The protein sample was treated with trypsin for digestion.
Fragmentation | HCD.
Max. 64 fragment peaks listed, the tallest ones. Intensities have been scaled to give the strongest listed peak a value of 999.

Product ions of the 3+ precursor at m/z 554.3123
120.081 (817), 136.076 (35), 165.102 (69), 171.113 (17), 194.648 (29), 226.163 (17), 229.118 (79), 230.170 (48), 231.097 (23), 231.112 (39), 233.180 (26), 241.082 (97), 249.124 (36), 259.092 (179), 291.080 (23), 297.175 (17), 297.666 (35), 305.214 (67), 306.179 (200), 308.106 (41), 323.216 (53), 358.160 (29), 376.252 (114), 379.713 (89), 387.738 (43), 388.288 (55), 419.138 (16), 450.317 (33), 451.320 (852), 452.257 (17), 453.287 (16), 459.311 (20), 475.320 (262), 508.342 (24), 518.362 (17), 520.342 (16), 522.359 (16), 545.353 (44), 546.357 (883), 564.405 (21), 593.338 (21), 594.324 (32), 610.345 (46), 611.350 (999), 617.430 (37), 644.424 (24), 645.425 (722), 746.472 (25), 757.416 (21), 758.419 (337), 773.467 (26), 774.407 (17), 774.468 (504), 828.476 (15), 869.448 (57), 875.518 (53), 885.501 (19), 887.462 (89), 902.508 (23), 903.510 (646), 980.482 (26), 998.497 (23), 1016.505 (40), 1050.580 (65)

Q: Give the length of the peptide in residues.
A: Residues: 9.

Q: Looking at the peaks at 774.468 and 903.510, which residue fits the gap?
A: gap=129.042; residue=glutamate (E); residue mass=129.043

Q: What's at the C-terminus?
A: Residue: lysine (K).

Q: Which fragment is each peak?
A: y1 +K[TMTpro] 451.320, y1++ 226.163, y2 +C[Carbamidomethyl] 611.350, y2++ 306.179, y3 +F 758.419, y3++ 379.713, y4 +E 887.462, y5 +E 1016.505, b1 +[TMTpro]-A 376.252, b2 +V 475.320, b3 +A 546.357, b4 +V 645.425, b5 +E 774.468, b6 +E 903.510, b7 +F 1050.580, y2-H2O 593.338, y2-NH3 594.324, y2-NH3++ 297.666, y4-H2O 869.448, y5-H2O 998.497, b6-H2O 885.501, a3 518.362, a4 617.430, a5 746.472, a6 875.518, internal VA 171.113, internal VE 229.118, internal EE-CO 231.097, internal EE-H2O 241.082, internal EE 259.092, internal FC[Carbamidomethyl] 308.106, internal VEE 358.160, immonium F 120.081, intact tag 305.214

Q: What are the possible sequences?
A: [TMTpro]-AVAVEEFC[Carbamidomethyl]K[TMTpro]
Probability: 0.99

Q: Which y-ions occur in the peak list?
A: y1, y2, y3, y4 and y5.